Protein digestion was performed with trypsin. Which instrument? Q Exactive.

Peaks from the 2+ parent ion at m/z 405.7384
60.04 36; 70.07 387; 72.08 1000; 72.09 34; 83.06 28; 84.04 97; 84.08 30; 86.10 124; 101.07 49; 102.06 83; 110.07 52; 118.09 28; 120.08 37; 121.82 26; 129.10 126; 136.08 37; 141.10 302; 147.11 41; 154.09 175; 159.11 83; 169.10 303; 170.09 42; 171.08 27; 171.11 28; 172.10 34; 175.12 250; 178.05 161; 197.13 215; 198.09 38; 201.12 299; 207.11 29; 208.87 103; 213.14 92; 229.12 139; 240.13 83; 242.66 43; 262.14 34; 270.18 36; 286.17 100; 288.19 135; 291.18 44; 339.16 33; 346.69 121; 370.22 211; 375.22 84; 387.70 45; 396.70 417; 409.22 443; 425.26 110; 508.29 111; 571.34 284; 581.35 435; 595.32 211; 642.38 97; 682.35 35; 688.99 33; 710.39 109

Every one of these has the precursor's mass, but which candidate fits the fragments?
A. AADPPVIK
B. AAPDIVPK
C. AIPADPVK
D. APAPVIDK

D, i.e. APAPVIDK.

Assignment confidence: 99%
Marked peaks:
  70.07 imm(P)
  72.08 imm(V)
  84.08 imm(K-NH3)
  86.10 imm(L/I)
  129.10 y1-H2O
  141.10 a2
  147.11 y1
  169.10 b2
  240.13 b3
  262.14 y2
  286.17 y5(2+)
  370.22 y7(2+)
  375.22 y3
  571.34 y5
  642.38 y6